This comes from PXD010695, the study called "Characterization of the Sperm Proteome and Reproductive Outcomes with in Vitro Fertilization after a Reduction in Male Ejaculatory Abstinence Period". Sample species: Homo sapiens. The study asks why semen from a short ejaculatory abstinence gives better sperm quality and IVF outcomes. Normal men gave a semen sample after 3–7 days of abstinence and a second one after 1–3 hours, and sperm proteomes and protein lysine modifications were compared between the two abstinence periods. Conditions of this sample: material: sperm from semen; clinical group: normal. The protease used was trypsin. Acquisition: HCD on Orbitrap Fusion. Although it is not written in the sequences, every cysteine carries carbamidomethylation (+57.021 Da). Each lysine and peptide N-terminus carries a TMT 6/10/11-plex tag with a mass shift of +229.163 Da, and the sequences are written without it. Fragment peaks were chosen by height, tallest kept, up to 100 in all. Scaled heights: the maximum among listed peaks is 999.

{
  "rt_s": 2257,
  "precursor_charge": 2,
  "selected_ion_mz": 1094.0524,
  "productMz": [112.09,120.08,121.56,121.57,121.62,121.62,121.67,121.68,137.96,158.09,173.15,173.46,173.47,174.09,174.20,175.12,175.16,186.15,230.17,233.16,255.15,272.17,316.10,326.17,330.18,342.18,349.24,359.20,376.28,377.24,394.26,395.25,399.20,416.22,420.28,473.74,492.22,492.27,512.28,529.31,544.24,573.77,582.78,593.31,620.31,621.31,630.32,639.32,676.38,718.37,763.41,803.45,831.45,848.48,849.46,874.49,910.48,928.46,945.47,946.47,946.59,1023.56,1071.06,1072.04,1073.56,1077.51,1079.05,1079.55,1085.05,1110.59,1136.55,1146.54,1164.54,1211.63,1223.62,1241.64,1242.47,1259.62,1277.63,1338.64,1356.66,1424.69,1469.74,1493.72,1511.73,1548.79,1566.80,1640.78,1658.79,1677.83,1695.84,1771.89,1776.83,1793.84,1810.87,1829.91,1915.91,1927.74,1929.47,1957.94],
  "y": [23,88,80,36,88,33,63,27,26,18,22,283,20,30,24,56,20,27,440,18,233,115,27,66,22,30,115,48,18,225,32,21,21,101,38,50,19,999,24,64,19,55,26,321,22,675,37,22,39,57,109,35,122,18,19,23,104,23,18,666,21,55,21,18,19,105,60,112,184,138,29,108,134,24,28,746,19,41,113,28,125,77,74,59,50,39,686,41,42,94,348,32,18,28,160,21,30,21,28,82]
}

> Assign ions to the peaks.
R-NH3 immonium 112.09
F immonium 120.08
y1-NH3 158.09
y1 175.12
tag ion 230.17
y2-NH3 255.15
y2 272.17
internal PLD 326.17
y3-NH3 342.18
a1 349.24
y3 359.20
b1 377.24
y4-NH3 399.20
y4 416.22
b2 492.27
y9^2 512.28
y5 529.31
internal PLDMS 544.24
a3 593.31
b3 621.31
y6 676.38
b4 718.37
y7 763.41
a5 803.45
b5 831.45
y8 910.48
b6-H2O 928.46
b6 946.47
y9 1023.56
b7 1077.51
precursor-H2O^2 1085.05
y10 1110.59
a8 1136.55
b8-H2O 1146.54
b8 1164.54
y11-H2O 1223.62
y11 1241.64
b9-H2O 1259.62
b9 1277.63
y12-H2O 1338.64
y12 1356.66
b10 1424.69
y13 1469.74
b11-H2O 1493.72
b11 1511.73
y14-H2O 1548.79
y14 1566.80
b12-H2O 1640.78
b12 1658.79
y15-H2O 1677.83
y15 1695.84
b13 1771.89
y16-NH3 1793.84
y16 1810.87

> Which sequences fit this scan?
FDEPLDMSLFSFIGSPR
Confidence: firm

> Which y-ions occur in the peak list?
y1, y2, y3, y4, y5, y6, y7, y8, y9, y10, y11, y12, y13, y14, y15 and y16.